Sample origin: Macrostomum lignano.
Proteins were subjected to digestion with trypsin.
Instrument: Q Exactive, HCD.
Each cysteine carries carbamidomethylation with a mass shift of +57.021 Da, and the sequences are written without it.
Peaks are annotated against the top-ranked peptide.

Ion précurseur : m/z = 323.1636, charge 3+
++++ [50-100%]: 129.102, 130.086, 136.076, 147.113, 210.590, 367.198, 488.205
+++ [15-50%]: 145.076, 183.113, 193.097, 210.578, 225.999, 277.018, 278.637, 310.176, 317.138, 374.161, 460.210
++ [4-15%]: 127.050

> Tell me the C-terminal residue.
The residue is lysine (K).

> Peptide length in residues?
Length: 8 residues.

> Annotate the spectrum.
147.113 y1+ +K, 310.176 y2+ +Y, 367.198 y3+ +G, 317.138 b2+ +RC, 374.161 b3+ +G, 488.205 b4+ +N, 129.102 y1-H2O+, 130.086 y1-NH3+, 460.210 a4+, 136.076 Y immonium

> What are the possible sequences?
{"RCGNLGYK": 0.99}